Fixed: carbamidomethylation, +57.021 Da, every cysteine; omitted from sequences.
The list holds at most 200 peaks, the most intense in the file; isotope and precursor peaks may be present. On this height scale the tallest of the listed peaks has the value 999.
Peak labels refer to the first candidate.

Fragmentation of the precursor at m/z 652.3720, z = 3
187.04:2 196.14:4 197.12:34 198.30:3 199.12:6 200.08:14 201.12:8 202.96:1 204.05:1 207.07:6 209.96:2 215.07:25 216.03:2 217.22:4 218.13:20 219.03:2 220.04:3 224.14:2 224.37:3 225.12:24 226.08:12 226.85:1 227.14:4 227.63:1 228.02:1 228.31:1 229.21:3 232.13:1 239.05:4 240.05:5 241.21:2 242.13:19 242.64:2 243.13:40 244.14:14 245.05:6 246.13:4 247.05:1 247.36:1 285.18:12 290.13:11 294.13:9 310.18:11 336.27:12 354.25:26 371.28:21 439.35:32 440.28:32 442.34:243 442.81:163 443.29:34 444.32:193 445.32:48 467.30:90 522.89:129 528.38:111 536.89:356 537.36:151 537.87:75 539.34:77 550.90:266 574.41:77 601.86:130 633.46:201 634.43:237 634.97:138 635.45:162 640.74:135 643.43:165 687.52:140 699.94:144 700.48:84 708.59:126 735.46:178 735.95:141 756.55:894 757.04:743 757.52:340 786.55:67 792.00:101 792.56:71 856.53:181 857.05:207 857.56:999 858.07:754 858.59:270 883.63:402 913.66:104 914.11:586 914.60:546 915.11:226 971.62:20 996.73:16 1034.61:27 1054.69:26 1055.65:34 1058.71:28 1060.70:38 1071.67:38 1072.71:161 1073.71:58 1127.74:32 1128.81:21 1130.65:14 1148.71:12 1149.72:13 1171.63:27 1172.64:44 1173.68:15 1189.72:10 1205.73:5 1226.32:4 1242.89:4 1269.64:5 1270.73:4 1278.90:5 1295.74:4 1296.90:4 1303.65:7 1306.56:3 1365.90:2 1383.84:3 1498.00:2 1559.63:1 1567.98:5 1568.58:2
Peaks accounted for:
* 857.56 = y15++
* 756.55 = y13++
* 914.11 = y16++
* 883.63 = y8
* 536.89 = b9++
* 442.34 = y8++
* 444.32 = b4
* 1072.71 = b9
* 699.94 = y12++
* 687.52 = y6
* 634.97 = b11++
* 467.30 = y12+++
* 574.41 = y5
* 539.34 = b5-H2O
* 786.55 = y7
* 1073.71 = b9 isotope
* 1055.65 = b9-NH3
* 1127.74 = y10
* 1054.69 = b9-H2O
* 225.12 = b2-NH3
* 1128.81 = y10 isotope
* 218.13 = y2
Top candidate: KISN(+0.98)IRDMLPVLEQVAK (confidence 90%)
Mods: deamidation on N4
Chemical formula: C86H151N23O26S
Theoretical neutral mass: 1954.0921 Da
Intensity explained: 41%
Bonds covered: 10 of 16
Source protein: Chaperonin GroEL (groEL, A0A1E7YW66)
Location: 226-242
Residues the ladder does not order: S3-N4, R6-D7, M8-L9, E13-V15, A16-K17

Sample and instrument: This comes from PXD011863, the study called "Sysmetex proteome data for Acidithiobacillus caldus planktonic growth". The origin of the sample is Acidithiobacillus caldus. Experimental condition: material: planktonic cells. Proteolytic enzyme: trypsin. Acquisition was done on LTQ Orbitrap Elite. The fragment scans are low resolution (about ±0.5 m/z).